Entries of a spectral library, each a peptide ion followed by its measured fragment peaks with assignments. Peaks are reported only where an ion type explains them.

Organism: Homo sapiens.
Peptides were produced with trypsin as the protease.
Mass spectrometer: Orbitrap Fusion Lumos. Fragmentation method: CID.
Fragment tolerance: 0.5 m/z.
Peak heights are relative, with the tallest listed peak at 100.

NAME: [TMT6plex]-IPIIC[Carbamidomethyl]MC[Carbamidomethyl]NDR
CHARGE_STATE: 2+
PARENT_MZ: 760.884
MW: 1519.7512
Product m/z,int,ion
315.2,11,a1
343.2,23,b1
553.4,4,b3
589.7,5,y9 2+
666.7,4,b4
751.8,12,prec-H2O 2+
855.3,4,y6
968.4,4,y7
1161.4,3,y9-NH3
1178.5,100,y9
1179.5,6,y9 isotope
1346.6,8,b9
Est. probability: 99%

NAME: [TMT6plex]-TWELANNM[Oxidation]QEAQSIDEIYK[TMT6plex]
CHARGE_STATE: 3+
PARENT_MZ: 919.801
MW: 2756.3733
Product m/z,int,ion
376.2,29,y1
539.4,100,y2
540.3,31,y2 isotope
646.4,16,b3
647.3,6,b3 isotope
652.4,19,y3
653.5,8,y3 isotope
732.1,39,b10 2+
758.6,8,b11-H2O 2+
759.4,26,b4
760.5,9,b4 isotope
767.6,24,b11 2+
781.5,12,y4
782.6,6,y4 isotope
830.5,21,b5
831.6,27,b12 2+
866.2,33,b13-H2O 2+
875.2,36,b13 2+
878.5,5,y5-H2O
896.5,47,y5
897.5,28,y5 isotope
931.7,7,b14 2+
944.5,13,b6
945.6,7,b6 isotope
1000.1,5,y15 2+
1009.5,12,y6
1010.6,6,y6 isotope
1053.8,50,b16 2+
1058.6,6,b7
1096.6,30,y7
1097.6,18,y7 isotope
1110.0,16,b17 2+
1192.0,62,b18 2+
1205.6,8,b8
1206.6,8,y8-H2O
1224.7,5,y8
1333.6,6,b9
1462.6,11,b10
1463.6,10,b10 isotope
1533.7,9,b11
1661.7,9,b12
Est. probability: 99%

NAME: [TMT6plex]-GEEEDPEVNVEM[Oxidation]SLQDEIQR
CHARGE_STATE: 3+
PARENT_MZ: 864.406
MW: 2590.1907
Product m/z,int,ion
303.2,23,y2
416.2,25,y3 or b2
508.3,11,b7 2+
545.3,23,y4 or b3
633.0,14,y10 2+
660.4,60,y5
661.3,23,y5 isotope
664.5,83,b10 2+
674.2,16,b4
728.7,7,b11 2+
730.5,12,y12-H2O 2+
739.6,26,y12 2+
770.4,7,y6-H2O
771.4,11,b5-H2O or y6-NH3
788.4,61,y6
789.3,100,b5
790.3,29,b5 isotope
846.1,14,b13 2+
901.5,15,y7
966.8,11,b15 2+
988.5,31,y8
989.5,21,y8 isotope
1015.5,53,b7
1016.4,29,b7 isotope
1024.2,10,y17 2+ or b16 2+
1088.9,47,y18 2+ or b17 2+
1114.5,96,b8
1115.5,70,b8 isotope
1135.6,22,y9
1209.5,10,b19 2+
1228.6,23,b9
1246.5,7,y10-H2O
1247.6,11,y10-NH3
1264.6,37,y10
1265.6,35,y10 isotope
1327.6,43,b10
1456.6,9,b11
1477.8,8,y12
Est. probability: 99%